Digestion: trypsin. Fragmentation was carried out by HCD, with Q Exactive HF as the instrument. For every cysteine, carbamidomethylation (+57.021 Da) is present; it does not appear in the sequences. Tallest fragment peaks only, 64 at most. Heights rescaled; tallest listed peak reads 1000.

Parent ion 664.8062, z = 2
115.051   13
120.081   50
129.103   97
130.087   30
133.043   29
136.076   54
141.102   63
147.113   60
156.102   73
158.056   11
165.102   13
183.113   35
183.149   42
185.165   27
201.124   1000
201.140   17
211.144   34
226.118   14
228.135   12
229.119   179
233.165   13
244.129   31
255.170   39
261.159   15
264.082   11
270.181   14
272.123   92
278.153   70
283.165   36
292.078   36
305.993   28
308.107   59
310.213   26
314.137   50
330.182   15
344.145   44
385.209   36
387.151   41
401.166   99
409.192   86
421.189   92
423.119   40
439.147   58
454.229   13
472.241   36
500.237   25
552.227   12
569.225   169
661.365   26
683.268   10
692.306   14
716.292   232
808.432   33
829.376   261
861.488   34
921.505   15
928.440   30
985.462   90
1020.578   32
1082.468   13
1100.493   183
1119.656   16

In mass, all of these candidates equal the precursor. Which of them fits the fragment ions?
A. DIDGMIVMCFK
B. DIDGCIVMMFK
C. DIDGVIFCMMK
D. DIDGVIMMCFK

The answer is DIDGVIFCMMK, option C.

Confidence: 99%
Peak annotations:
201.124	a2
829.376	y6
716.292	y5
1100.493	y9
229.119	b2
569.225	y4
401.166	b4
129.103	y1-H2O
421.189	int(IFC)
272.123	int(DGV)
985.462	y8
409.192	y3
278.153	y2
147.113	y1
308.107	int(FC)
439.147	int(FCM)
120.081	F immonium
344.145	b3
423.119	int(CMM)
472.241	a5
292.078	int(CM)
385.209	int(IDGV)
130.087	y1-NH3
928.440	y7
133.043	C(cam) immonium
500.237	b5
261.159	int(IF)
270.181	int(GVI)
233.165	int(IF-CO)
552.227	int(IFCM)
264.082	int(CM-CO)